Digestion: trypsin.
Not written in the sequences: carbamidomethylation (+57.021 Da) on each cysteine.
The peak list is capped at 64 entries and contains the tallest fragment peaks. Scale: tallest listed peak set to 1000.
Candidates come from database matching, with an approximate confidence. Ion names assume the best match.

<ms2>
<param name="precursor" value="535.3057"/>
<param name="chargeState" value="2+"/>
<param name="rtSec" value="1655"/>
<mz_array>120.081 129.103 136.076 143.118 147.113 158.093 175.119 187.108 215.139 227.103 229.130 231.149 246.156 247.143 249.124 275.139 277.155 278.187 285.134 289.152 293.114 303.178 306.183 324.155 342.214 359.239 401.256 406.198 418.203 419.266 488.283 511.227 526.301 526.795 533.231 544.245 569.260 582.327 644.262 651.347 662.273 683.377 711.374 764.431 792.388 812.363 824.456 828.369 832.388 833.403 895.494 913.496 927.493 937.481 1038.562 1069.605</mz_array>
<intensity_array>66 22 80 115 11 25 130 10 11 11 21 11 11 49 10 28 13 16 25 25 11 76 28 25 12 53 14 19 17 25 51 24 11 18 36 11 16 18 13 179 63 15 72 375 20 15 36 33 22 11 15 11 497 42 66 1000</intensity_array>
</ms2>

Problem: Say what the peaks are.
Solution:
175.12  y(1) +R
246.16  y(2) +A
359.24  y(3) +I
488.28  y(4) +E
651.35  y(5) +Y
764.43  y(6) +L
927.49  y(7) +Y
306.18  b(2) +K(+14.02)Y
419.27  b(3) +L
582.33  b(4) +Y
711.37  b(5) +E
824.46  b(6) +I
895.49  b(7) +A
158.09  y(1)-NH3
229.13  y(2)-NH3
342.21  y(3)-NH3
289.15  b(2)-NH3
401.26  b(3)-H2O
278.19  a(2)
683.38  a(5)
526.30  precursor-H2O++
526.80  precursor-NH3++
1069.61  precursor
277.16  internal-YL
293.11  internal-YE
406.20  internal-LYE
569.26  internal-YLYE
136.08  Y immonium

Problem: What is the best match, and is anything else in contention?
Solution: K(+14.02)YLYEIAR 0.90

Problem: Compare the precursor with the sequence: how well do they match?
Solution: The theoretical m/z is 535.3057, which gives an error of +0.1 ppm.

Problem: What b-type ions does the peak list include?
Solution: b2, b3, b4, b5, b6 and b7.

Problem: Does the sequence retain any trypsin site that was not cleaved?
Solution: There are none.